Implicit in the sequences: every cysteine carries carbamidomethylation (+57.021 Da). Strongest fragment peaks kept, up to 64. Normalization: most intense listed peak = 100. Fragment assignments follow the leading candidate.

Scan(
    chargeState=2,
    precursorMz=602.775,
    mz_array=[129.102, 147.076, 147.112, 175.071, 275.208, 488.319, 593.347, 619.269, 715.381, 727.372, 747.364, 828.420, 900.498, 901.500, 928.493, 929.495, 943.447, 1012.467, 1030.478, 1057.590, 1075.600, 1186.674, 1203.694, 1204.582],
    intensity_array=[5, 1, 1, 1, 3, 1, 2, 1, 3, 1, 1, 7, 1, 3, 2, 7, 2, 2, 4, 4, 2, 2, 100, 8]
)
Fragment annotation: y7 at 828.420, y9 at 1030.478, y9-H2O at 1012.467, y8 at 943.447, b2 at 175.071, a2 at 147.076, y6 at 727.372
Proposed sequence: SSSDTNESEIK[+8.0142]
Confidence: 90%
Modified residues: a heavy SILAC label on K11
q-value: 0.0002
Protein: Ribonucleoside-diphosphate reductase subunit M2 B (RRM2B, Q7LG56)
Residues: 18-28
Species: Homo sapiens
Order not shown by the fragments: N6-K11

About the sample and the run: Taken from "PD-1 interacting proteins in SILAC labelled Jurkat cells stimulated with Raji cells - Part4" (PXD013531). Organism(s): Homo sapiens. Recorded for this sample: strain: Jurkat T cells with heavy-labelled Raji B cells; material: PD-1-OST affinity-purified complexes from cell lysate; extract: Strep-Tactin affinity purification. Peptides were produced with trypsin as the protease. The instrument used was Orbitrap Fusion Lumos. Note that fragments of known charge are reported as if singly charged.